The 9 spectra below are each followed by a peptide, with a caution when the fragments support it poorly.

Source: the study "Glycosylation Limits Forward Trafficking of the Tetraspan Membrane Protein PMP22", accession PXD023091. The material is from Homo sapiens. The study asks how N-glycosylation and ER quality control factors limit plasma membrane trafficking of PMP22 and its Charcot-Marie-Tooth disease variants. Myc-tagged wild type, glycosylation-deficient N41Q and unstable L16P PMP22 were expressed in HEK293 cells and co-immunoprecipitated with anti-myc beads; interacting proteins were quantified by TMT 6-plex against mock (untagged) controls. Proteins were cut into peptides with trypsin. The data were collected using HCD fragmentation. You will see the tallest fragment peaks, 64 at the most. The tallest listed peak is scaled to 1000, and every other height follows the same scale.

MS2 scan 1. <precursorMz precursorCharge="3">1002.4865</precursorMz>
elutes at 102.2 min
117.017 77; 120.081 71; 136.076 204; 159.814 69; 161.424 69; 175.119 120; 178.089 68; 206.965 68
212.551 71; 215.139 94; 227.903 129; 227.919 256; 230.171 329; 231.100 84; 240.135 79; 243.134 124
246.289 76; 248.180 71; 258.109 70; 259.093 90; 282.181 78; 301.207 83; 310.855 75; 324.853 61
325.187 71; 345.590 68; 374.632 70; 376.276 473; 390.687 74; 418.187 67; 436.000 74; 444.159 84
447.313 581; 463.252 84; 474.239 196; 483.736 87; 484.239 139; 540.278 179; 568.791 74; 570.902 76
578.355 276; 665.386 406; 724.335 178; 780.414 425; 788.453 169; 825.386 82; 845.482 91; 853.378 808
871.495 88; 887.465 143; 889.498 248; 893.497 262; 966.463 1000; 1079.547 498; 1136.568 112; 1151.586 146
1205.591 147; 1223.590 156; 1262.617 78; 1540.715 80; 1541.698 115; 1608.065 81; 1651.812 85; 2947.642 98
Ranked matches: {"(tmt)-EDYSEIIGSMGEALEEELDSMAK(tmt) picked at isotope +1": "99%"}
Theoretical neutral mass: 3003.4346 Da
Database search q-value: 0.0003
Observed mass: 3004.438 Da (M+1 peak)
Residues the ladder does not order: E1-D2, Y3-S4, M10-E12, A13-E15
Assigned peaks: [(376.276, "y1"), (447.313, "y2"), (578.355, "y3"), (665.386, "y4"), (780.414, "y5"), (893.497, "y6"), (1151.586, "y8"), (474.239, "b2"), (724.335, "b4"), (853.378, "b5"), (966.463, "b6"), (1079.547, "b7"), (1136.568, "b8"), (1223.590, "b9"), (1540.715, "b12"), (1262.617, "y9-H2O"), (1205.591, "b9-H2O"), (825.386, "a5"), (215.139, "internal EI-CO"), (231.100, "internal EE-CO"), (243.134, "internal EI"), (258.109, "internal GEA"), (259.093, "internal EE"), (136.076, "Imm-Y"), (230.171, "whole tag")]

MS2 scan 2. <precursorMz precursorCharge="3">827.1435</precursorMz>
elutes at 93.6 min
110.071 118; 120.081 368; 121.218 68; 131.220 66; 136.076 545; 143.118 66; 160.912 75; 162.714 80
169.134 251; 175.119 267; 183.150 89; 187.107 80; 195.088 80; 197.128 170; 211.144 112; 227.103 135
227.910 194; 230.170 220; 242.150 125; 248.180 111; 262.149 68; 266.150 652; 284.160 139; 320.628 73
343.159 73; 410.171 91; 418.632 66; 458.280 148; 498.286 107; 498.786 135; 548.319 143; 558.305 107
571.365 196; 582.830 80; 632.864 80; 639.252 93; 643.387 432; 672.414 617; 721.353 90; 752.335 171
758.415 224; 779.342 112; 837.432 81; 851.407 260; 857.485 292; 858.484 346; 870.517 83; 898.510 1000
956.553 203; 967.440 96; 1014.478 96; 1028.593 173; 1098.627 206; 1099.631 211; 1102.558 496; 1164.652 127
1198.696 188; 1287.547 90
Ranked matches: {"(tmt)-VEITPEPVSVVAAVVDGAVVAAR picked at isotope +2": "90%"}
Theoretical neutral mass: 2476.4104 Da
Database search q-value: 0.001
Observed mass: 2478.409 Da (M+2 peak)
Residues the ladder does not order: V1-E2, P5-E6, P7-V11, G17-A22
Assigned peaks: [(175.119, "y1"), (643.387, "y7"), (758.415, "y8"), (857.485, "y9"), (956.553, "y10"), (1098.627, "y12"), (458.280, "b2"), (571.365, "b3"), (672.414, "b4"), (898.510, "b6"), (870.517, "a6"), (242.150, "internal VAA"), (266.150, "internal PVS-H2O"), (284.160, "internal PVS"), (343.159, "internal VDGA"), (230.170, "whole tag"), (858.484, "y9 13C"), (1099.631, "y12 13C")]

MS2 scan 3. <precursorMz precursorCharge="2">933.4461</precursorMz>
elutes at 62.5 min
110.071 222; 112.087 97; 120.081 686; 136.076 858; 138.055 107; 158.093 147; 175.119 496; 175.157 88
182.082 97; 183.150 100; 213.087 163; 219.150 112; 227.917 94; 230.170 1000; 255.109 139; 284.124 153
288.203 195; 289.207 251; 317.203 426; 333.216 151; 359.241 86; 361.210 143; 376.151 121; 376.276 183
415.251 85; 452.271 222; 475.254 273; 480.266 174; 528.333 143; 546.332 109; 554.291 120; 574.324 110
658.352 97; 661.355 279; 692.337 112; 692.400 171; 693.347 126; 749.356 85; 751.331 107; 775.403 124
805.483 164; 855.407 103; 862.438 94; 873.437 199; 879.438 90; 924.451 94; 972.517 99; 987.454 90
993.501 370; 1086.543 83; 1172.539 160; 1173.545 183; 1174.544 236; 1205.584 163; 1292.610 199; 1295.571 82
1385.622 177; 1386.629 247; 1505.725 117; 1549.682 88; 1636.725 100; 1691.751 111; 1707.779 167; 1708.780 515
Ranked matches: {"(tmt)-SYPDYMYGSPGELR picked at isotope +2": "99%"}
Theoretical neutral mass: 1862.8712 Da
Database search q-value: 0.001
Observed mass: 1864.878 Da (M+2 peak)
Residues the ladder does not order: P3-D4, M6-G8, S9-E12
Assigned peaks: [(175.119, "y1"), (288.203, "y2"), (658.352, "y6"), (1172.539, "y10"), (317.203, "b1"), (480.266, "b2"), (855.407, "b5"), (158.093, "y1-NH3"), (554.291, "y5-NH3"), (289.207, "a1"), (452.271, "a2"), (284.124, "internal PGE"), (376.151, "internal YPD"), (112.087, "Imm-R-NH3"), (136.076, "Imm-Y"), (230.170, "whole tag"), (1173.545, "y10 13C"), (1174.544, "y10 13C2")]

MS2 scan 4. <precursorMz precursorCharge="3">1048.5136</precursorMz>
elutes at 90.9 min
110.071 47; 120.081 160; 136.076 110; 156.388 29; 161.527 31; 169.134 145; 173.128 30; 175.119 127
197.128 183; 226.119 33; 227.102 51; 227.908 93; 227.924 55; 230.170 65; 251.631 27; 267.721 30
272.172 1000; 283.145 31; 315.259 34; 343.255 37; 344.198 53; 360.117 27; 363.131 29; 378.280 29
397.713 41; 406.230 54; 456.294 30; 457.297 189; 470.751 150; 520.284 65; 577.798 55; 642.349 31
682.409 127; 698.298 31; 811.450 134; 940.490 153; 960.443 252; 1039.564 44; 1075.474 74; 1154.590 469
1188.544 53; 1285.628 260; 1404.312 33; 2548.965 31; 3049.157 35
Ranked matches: {"(tmt)-LNPQEEVDMP(ox)VFFYIDPEFAEDPR picked at isotope +1": "50%", "(tmt)-LNPQEEVDM(ox)PVFFYIDPEFAEDPR picked at isotope +1": "40%"}
Too few site-determining ions to place the modification firmly.
Observed mass: 3142.519 Da (M+1 peak)
Assigned peaks for the leading candidate: [(175.119, "y1"), (272.172, "y2"), (960.443, "y8"), (1075.474, "y9"), (1188.544, "y10"), (343.255, "b1"), (457.297, "b2"), (682.409, "b4"), (811.450, "b5"), (940.490, "b6"), (1039.564, "b7"), (1154.590, "b8"), (1285.628, "b9"), (315.259, "a1"), (226.119, "internal PQ"), (227.102, "internal PE"), (698.298, "internal PQEEVD"), (120.081, "Imm-F"), (136.076, "Imm-Y"), (230.170, "whole tag")]

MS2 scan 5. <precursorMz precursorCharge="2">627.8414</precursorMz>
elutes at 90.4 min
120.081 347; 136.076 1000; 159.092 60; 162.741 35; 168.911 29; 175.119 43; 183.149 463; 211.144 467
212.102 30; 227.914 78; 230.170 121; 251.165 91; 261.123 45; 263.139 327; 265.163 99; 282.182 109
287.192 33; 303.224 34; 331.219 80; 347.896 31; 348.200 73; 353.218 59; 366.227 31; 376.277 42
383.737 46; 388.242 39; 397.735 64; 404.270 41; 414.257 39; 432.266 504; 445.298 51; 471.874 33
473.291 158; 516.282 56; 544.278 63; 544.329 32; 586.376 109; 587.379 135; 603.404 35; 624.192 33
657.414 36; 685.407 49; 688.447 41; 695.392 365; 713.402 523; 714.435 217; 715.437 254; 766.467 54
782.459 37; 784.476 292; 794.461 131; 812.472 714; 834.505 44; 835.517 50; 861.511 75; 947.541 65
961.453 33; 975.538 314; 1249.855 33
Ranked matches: {"(tmt)-GSVLQFMPF": "70%", "other": "30%"}
Observed mass: 1253.668 Da
Assigned peaks: [(263.139, "y2"), (287.192, "b1"), (473.291, "b3"), (586.376, "b4"), (714.435, "b5"), (861.511, "b6"), (445.298, "a3"), (120.081, "Imm-F"), (230.170, "whole tag")]

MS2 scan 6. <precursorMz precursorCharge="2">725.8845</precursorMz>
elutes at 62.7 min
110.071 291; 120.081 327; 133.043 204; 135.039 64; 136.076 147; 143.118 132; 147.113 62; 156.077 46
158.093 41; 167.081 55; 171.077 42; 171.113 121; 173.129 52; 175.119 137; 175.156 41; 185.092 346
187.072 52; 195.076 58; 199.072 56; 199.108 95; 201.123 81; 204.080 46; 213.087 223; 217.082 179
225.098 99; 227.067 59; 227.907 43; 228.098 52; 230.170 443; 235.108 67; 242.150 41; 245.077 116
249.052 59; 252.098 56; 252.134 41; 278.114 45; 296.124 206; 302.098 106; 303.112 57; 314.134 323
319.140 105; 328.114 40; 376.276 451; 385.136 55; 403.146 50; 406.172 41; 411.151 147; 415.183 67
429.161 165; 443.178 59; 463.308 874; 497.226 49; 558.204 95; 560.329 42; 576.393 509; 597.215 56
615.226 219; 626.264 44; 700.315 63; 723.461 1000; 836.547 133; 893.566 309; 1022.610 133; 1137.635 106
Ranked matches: {"DPTDEGIFISK(tmt)": "99%"}
Theoretical neutral mass: 1449.7554 Da
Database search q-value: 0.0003
Observed mass: 1449.754 Da
Residues the ladder does not order: D1-P2
Assigned peaks: [(376.276, "y1"), (463.308, "y2"), (576.393, "y3"), (723.461, "y4"), (836.547, "y5"), (893.566, "y6"), (1022.610, "y7"), (1137.635, "y8"), (213.087, "b2"), (314.134, "b3"), (429.161, "b4"), (558.204, "b5"), (615.226, "b6"), (195.076, "b2-H2O"), (296.124, "b3-H2O"), (411.151, "b4-H2O"), (597.215, "b6-H2O"), (185.092, "a2"), (143.118, "internal GI-CO"), (171.113, "internal GI"), (173.129, "internal IS-CO"), (187.072, "internal EG"), (199.072, "internal TD-H2O"), (199.108, "internal PT"), (201.123, "internal IS"), (217.082, "internal TD"), (227.067, "internal DE-H2O"), (245.077, "internal DE"), (302.098, "internal DEG"), (403.146, "internal TDEG"), (415.183, "internal DEGI"), (443.178, "internal PTDE"), (120.081, "Imm-F"), (230.170, "whole tag")]

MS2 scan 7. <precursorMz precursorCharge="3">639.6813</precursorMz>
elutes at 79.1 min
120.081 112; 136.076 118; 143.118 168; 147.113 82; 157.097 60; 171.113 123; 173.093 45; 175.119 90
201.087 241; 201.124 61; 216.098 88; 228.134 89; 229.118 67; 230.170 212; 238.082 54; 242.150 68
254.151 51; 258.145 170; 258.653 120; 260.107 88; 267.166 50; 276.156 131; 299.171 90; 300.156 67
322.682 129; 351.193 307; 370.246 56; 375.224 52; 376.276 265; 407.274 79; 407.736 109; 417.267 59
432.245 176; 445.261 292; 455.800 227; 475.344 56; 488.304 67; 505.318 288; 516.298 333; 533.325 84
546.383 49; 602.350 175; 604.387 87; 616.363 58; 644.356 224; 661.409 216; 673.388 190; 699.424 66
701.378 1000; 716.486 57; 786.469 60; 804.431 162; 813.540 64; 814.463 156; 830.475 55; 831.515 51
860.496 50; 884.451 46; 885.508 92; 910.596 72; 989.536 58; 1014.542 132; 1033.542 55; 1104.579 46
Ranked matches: {"SGAAQGLAEVMAGLGVEK(tmt)": "90%"}
Theoretical neutral mass: 1916.0240 Da
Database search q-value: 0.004
Observed mass: 1916.022 Da
Residues the ladder does not order: S1-A3, A4-V10, M11-A12, G13-L14
Assigned peaks: [(376.276, "y1"), (505.318, "y2"), (604.387, "y3"), (661.409, "y4"), (831.515, "y6"), (216.098, "b3"), (884.451, "b10"), (230.170, "whole tag")]

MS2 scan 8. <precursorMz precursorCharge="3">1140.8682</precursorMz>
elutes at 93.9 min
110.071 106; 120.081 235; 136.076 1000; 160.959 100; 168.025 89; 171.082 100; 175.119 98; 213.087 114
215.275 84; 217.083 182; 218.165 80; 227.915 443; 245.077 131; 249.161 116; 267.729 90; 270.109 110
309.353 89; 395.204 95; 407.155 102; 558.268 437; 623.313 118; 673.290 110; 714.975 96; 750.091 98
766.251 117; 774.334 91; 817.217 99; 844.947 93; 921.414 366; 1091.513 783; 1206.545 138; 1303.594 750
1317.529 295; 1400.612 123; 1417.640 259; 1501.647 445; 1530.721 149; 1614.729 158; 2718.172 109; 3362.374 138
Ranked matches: {"DEDQDYIVDHSIAIYLLNPDGLFTDYYGR": "99%"}
Theoretical neutral mass: 3419.5834 Da
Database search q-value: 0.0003
Observed mass: 3419.583 Da
Residues the ladder does not order: D1-E2, D3-Y6, I7-S11, I12-A13, Y15-L16, G21-L22, Y27-G28
Assigned peaks: [(175.119, "y1"), (395.204, "y3"), (558.268, "y4"), (673.290, "y5"), (774.334, "y6"), (921.414, "y7"), (1091.513, "y9"), (1206.545, "y10"), (1303.594, "y11"), (1417.640, "y12"), (1530.721, "y13"), (245.077, "b2"), (766.251, "b6"), (1317.529, "b11"), (1501.647, "b13"), (1614.729, "b14"), (1400.612, "y12-NH3"), (217.083, "a2"), (213.087, "internal PD"), (270.109, "internal PDG"), (407.155, "internal QDY"), (110.071, "Imm-H"), (120.081, "Imm-F"), (136.076, "Imm-Y")]

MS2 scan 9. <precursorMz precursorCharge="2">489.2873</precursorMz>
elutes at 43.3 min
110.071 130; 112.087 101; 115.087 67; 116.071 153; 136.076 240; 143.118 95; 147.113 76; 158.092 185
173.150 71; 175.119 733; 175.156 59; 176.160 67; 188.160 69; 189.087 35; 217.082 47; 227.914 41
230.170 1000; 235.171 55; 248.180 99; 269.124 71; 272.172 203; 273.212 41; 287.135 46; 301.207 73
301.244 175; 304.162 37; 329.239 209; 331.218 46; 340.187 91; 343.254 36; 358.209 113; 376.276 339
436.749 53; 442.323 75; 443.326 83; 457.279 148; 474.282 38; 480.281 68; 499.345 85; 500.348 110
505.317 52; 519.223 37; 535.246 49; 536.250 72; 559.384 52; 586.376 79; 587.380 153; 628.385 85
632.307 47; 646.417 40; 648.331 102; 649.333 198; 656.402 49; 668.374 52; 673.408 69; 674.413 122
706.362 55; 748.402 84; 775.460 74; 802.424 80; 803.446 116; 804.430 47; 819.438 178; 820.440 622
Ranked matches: {"(tmt)-VLGSSER picked at isotope +1": "99%"}
Theoretical neutral mass: 975.5552 Da
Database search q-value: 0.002
Observed mass: 976.560 Da (M+1 peak)
Residues the ladder does not order: none
Assigned peaks: [(175.119, "y1"), (304.162, "y2"), (535.246, "y5"), (648.331, "y6"), (329.239, "b1"), (442.323, "b2"), (499.345, "b3"), (586.376, "b4"), (673.408, "b5"), (158.092, "y1-NH3"), (287.135, "y2-NH3"), (301.244, "a1"), (112.087, "Imm-R-NH3"), (230.170, "whole tag"), (500.348, "b3 13C"), (536.250, "y5 13C"), (587.380, "b4 13C"), (649.333, "y6 13C"), (674.413, "b5 13C")]